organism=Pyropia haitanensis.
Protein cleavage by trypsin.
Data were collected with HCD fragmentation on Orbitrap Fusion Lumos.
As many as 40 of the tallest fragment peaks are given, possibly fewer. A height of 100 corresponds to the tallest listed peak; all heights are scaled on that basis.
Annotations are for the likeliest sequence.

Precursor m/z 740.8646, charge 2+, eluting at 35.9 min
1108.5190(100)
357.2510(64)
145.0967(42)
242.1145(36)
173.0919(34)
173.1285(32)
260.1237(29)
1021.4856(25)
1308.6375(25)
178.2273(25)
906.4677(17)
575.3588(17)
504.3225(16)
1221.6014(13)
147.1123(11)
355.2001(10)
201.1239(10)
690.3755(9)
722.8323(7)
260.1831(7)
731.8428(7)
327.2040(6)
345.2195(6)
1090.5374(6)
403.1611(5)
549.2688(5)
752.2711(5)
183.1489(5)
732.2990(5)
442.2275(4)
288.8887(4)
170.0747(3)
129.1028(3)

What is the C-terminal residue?
That is lysine (K).

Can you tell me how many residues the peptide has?
It contains 14 residues.

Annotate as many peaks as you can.
147.1123 = y1 +K, 357.2510 = y3 +PL, 504.3225 = y4 +F, 575.3588 = y5 +A, 690.3755 = y6 +D, 906.4677 = y8 +SE, 1021.4856 = y9 +D, 1108.5190 = y10 +S, 1221.6014 = y11 +I, 1308.6375 = y12 +S, 173.0919 = b2 +TA, 260.1237 = b3 +S, 129.1028 = y1-H2O, 242.1145 = b3-H2O, 355.2001 = b4-H2O, 442.2275 = b5-H2O, 145.0967 = a2, 731.8428 = precursor-H2O²⁺, 173.1285 = SI-CO internal, 201.1239 = SI internal

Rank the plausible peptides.
TASISDSEDAFPLK (prob. 0.99)

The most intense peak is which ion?
m/z: 1108.5190 | Ion: y10 | Description: the last 10 residues (SDSEDAFPLK), charge 1+

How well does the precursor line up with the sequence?
By calculation the m/z is 740.8619, which means an error of +3.6 ppm.

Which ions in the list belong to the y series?
y1, y3, y4, y5, y6, y8, y9, y10, y11 and y12.

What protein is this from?
Uncharacterized protein (I4F81_010933, A0ACC3CFA3, Pyropia yezoensis), residues 460 to 473 (not unique: other genes encoding it, 1).